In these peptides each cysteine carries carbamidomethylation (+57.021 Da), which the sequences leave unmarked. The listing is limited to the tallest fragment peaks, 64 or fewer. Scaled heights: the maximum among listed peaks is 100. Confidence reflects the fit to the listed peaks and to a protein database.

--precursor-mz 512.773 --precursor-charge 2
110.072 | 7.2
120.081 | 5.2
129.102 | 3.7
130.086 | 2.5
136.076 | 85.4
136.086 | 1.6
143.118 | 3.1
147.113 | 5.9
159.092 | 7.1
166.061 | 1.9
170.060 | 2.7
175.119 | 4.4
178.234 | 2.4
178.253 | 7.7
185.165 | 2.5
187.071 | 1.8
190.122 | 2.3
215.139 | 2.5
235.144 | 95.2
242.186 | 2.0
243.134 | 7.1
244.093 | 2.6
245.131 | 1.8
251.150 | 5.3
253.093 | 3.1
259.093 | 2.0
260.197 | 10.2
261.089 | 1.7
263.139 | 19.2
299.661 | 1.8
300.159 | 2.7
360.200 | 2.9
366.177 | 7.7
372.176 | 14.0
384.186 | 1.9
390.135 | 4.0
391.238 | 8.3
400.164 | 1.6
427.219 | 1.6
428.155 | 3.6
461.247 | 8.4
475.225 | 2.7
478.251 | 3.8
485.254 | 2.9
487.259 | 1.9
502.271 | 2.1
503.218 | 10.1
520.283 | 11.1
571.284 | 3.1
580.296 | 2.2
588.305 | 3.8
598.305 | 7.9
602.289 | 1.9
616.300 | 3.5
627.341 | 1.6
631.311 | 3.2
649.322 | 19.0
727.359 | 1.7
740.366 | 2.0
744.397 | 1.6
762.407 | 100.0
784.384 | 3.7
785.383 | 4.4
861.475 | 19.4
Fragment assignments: y1 +K (147.11), y2 +L (260.20), y3 +M (391.24), y4 +E (520.28), y5 +E (649.32), y6 +L (762.41), y7 +V (861.48), b2 +YV (263.14), y1-H2O (129.10), y1-NH3 (130.09), y2-H2O (242.19), y4-H2O (502.27), y5-H2O (631.31), y6-H2O (744.40), b2-H2O (245.13), b4-H2O (487.26), b5-H2O (616.30), a2 (235.14), int. LE-CO (215.14), int. LE (243.13), int. EE (259.09), int. EM (261.09), int. LEE (372.18), int. EEM (390.14), int. LEEM (503.22), imm Y (136.08)
Call: YVLEEMLK
ID confidence: firm, 99%
Mods: none
Molecular formula: C47H77N9O14S
Explained intensity: 76%
Cleavages seen: 7 of 7
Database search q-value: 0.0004
Observed mass: 1023.531 Da
Order not fixed by the main ion series: none

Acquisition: Sample: Moorella thermoacetica ATCC 39073. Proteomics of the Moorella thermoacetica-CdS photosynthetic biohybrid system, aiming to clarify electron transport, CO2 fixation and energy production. Conditions of this sample: strain: ATCC 39073. The digestion used trypsin. Instrument used: Orbitrap Fusion Lumos. Fragmentation used: HCD.